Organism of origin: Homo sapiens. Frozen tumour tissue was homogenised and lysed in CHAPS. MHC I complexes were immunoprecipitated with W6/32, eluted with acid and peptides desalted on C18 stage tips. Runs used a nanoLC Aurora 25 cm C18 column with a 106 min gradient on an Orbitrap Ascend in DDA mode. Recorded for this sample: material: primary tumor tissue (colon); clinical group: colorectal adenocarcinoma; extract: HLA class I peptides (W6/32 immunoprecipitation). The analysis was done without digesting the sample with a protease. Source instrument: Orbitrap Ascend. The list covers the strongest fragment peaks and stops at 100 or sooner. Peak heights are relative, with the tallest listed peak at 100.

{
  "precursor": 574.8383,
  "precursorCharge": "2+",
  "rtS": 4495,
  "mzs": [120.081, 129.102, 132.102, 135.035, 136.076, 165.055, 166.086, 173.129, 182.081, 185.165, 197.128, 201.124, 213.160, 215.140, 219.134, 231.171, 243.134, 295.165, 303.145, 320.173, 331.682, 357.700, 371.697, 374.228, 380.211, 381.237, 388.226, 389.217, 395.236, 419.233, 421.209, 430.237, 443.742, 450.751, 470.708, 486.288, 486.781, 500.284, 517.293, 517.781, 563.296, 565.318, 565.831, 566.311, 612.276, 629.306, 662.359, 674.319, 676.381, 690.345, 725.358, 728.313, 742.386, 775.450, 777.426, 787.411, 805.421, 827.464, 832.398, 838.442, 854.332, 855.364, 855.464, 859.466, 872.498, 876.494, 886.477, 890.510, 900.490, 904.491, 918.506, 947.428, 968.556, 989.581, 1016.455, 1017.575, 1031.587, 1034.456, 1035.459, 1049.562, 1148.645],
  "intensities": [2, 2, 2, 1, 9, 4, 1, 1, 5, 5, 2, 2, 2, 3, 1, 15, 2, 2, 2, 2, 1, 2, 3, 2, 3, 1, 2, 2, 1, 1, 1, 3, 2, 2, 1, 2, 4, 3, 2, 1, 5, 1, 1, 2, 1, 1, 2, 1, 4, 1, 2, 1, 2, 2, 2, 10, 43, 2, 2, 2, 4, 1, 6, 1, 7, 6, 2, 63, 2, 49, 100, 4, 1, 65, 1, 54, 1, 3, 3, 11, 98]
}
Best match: YRKDLEIVL (99%)
Modified residues: none
Share of listed intensity explained: 57%
Bonds covered: 6 of 8
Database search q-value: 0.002
From protein: Calretinin (CALB2, P22676)
Position in protein: 257-265
Annotation: 918.506 [b7]; 989.581 [a8]; 890.510 [a7]; 1017.575 [b8]; 805.421 [b6]; 231.171 [y2]; 787.411 [b6-H2O]; 136.076 [imm. Y]; 563.296 [b4]; 676.381 [b5]; 500.284 [b8-H2O++]; 777.426 [a6]; 132.102 [y1]; 213.160 [y2-H2O]; 450.751 [b7-H2O++]; 900.490 [b7-H2O]; 303.145 [b2-NH3]; 320.173 [b2]; 565.831 [p-H2O++]